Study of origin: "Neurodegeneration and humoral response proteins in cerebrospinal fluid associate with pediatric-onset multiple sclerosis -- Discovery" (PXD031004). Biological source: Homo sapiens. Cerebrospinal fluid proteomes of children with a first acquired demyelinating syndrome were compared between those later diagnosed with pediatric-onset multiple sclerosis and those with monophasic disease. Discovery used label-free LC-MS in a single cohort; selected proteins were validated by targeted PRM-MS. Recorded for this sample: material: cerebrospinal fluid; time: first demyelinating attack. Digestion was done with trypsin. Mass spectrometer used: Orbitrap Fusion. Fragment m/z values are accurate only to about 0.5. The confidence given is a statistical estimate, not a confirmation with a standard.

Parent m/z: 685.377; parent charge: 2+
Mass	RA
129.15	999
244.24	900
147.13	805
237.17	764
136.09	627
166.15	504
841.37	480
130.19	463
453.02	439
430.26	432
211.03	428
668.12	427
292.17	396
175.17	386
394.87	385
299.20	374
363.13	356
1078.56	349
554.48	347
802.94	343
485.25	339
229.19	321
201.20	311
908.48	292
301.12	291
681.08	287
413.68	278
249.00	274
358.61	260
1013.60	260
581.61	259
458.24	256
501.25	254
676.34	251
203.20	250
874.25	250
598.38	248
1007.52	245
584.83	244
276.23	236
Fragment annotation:
m/z 147.13: y1
m/z 244.24: y2
m/z 841.37: y7
m/z 229.19: b2
m/z 430.26: b4
m/z 1013.60: b9
m/z 129.15: y1-H2O
m/z 201.20: a2
m/z 501.25: a5
m/z 676.34: prec-H2O^2
m/z 136.09: immonium Y
Candidate peptides:
* LDNSVAIHYIPK	0.80
* NEIKNPEIREK	0.10
The evidence is split between these peptides.
Precursor neutral mass: 1368.739 Da